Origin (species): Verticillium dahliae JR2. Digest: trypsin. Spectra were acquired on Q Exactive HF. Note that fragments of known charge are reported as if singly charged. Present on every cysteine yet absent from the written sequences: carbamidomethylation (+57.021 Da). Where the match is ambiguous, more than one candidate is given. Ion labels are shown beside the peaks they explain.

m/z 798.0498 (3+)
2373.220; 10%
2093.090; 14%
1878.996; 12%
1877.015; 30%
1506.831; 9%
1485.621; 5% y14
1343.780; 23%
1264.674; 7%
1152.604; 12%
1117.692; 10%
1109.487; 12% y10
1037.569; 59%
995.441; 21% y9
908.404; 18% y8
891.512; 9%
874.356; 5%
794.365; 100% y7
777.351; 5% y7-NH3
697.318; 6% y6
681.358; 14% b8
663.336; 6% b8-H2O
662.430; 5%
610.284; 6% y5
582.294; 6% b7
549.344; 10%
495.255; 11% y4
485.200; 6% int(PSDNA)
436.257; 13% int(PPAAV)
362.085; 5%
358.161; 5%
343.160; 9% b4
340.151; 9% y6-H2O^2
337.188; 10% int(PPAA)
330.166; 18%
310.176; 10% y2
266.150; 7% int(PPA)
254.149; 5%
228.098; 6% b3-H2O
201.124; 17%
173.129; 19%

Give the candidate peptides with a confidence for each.
ASSPPAAVILGGDFNSNPSDNAYK
Match probability: 99%
Other possibilities: none

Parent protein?
Endonuclease/exonuclease/phosphatase domain-containing protein (BJF96_g9246, A0A2J8FC20), residues 183 to 206.

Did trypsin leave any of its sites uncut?
Zero.

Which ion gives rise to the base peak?
The m/z 794.365 peak is y7, meaning the last 7 residues (PSDNAYK), charge 1+.

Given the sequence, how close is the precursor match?
Computed m/z 798.0520, giving -2.8 ppm error.